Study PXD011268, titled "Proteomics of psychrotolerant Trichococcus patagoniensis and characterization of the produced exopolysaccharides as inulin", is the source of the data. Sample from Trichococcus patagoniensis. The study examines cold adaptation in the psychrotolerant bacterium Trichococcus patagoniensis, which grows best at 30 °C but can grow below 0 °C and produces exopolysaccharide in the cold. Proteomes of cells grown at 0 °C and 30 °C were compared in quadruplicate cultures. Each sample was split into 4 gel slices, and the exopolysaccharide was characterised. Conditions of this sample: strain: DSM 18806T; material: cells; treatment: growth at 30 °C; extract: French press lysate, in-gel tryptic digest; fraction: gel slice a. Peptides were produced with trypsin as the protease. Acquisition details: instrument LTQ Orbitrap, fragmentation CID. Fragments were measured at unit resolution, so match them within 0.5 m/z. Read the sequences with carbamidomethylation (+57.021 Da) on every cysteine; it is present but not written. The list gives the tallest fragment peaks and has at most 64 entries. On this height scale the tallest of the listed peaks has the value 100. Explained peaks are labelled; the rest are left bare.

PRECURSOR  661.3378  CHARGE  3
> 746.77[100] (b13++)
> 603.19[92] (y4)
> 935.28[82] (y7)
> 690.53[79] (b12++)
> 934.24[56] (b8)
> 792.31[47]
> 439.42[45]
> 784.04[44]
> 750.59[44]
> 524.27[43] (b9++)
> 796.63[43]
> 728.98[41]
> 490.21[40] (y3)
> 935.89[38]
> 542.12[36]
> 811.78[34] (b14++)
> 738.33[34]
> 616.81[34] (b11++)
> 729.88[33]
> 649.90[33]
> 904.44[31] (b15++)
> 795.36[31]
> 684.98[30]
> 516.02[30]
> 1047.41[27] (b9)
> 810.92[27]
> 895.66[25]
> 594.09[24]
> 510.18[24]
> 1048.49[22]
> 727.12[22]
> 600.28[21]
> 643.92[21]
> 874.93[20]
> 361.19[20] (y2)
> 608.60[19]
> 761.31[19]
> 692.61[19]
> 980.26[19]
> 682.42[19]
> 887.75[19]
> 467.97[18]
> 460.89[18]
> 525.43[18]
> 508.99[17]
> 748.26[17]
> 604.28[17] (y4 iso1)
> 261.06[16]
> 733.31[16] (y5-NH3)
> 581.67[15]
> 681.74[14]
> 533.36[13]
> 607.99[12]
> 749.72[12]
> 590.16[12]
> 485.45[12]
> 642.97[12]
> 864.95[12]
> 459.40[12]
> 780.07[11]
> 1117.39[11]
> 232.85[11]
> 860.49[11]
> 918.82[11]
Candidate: KLNFMGNEIGQFLEWR (very high)
Modifications: none
Precursor error: +1.8 ppm
Matched intensity: 37%
Bonds covered: 7 of 15
Source protein: 1,4-alpha-glucan branching enzyme GlgB (glgB, A0A2T5IN37)
Position in protein: 468-483
Taxon: Trichococcus patagoniensis
Residues the ladder does not order: K1-E8, G10-Q11